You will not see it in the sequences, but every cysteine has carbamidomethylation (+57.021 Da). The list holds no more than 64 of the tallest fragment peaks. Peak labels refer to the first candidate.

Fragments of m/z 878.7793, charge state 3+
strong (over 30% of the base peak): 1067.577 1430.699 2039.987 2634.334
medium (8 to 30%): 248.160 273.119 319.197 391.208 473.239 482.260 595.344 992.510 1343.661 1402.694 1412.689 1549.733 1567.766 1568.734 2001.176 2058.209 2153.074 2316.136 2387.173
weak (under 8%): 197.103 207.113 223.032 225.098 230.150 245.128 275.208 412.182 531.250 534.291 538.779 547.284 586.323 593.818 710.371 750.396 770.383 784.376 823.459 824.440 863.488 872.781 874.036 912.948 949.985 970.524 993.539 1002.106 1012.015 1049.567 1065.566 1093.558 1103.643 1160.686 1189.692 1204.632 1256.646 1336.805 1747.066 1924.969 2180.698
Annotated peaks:
248.160: y2
319.197: y3
482.260: y4
595.344: y5
710.371: y6
823.459: y7
970.524: y8
1067.577: y9
534.291: y9 2+
1204.632: y10
391.208: b3
750.396: b6
863.488: b7
992.510: b8
1093.558: b9
547.284: b9 2+
1256.646: b10
1343.661: b11
1430.699: b12
1567.766: b13
784.376: b13 2+
1924.969: b16
2039.987: b17
2153.074: b18
2316.136: b19
2387.173: b20
230.150: y2-H2O
1049.567: y9-H2O
593.818: y10-H2O 2+
538.779: b9-NH3 2+
1412.689: b12-H2O
1549.733: b13-H2O
207.113: a2
1065.566: a9
1402.694: a12
872.781: precursor-H2O 3+
2634.334: precursor
197.103: internal-SH-CO
225.098: internal-SH
245.128: internal-PF
473.239: internal-PFID
586.323: internal-PFIDI
ID: SFRPVYLETYSSHPFIDIYATK
Reliability: near certain, 99%
Modifications: none
Formula: C125H180N28O35
Monoisotopic mass: 2633.3166 Da
Intensity explained: 84%
Backbone bonds with an ion: 16 of 21
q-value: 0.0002
Protein: Putative HAD-superfamily hydrolase, subfamily IIB (NVIE_012220, A0A060HJM1)
Residues: 173-194
Protein's organism: Nitrososphaera viennensis
Order taken from the database: S1-R3, P4-Y6, T21-K22

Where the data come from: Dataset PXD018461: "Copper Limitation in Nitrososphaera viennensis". The biological material was derived from Nitrososphaera viennensis EN76. Sample details: strain: EN76; material: cells; treatment: copper limitation (TETA chelator); time: 13 days; extract: TRIzol protein extract. Digestion protease: trypsin. Analysis was carried out on Q Exactive Plus. Peaks come from MaxQuant's processed lists, in which most multiply charged fragments are given as 1+.